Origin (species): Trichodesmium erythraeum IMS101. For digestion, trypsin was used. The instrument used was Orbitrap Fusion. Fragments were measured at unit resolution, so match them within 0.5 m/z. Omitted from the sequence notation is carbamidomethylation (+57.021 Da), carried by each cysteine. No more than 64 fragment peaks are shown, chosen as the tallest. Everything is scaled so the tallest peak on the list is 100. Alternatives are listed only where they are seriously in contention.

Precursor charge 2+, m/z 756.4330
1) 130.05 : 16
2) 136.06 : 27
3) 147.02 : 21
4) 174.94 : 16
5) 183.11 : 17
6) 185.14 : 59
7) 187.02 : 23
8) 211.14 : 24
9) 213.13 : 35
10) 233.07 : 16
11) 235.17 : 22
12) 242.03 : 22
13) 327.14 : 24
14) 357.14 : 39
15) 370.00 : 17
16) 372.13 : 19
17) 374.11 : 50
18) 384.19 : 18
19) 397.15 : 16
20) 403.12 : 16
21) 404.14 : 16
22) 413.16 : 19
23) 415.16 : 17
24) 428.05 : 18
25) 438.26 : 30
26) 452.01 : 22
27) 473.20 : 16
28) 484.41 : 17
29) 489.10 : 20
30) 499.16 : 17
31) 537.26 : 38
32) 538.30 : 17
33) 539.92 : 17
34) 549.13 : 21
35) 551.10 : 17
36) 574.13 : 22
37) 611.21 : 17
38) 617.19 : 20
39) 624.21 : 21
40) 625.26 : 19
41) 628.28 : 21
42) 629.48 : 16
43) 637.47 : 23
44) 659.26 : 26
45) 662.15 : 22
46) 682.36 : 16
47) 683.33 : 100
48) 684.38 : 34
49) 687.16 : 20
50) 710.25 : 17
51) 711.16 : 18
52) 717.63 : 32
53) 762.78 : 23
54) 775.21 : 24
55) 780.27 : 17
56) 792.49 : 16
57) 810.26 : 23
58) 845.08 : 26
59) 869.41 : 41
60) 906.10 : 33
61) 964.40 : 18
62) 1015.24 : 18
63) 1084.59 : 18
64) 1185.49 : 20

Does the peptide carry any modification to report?
None.

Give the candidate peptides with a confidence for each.
IVNTSQWPLVQVK
Confidence: 0.99

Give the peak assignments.
y1: 147.02
a2: 185.14
b2: 213.13
b3: 327.14
y3-NH3: 357.14
y3: 374.11
b4: 428.05
y4: 473.20
y8^2: 499.16
y6: 683.33
y6 M+1: 684.38
y7: 869.41
y9: 1084.59
y10: 1185.49

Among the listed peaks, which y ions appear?
y1, y3, y4, y6, y7, y8, y9 and y10.

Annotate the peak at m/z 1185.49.
You are looking at y10 at m/z 1185.49, which corresponds to the last 10 residues (TSQWPLVQVK), charge 1+.

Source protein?
Zinc metalloprotease (Tery_3191, Q10ZK9), residues 299 to 311.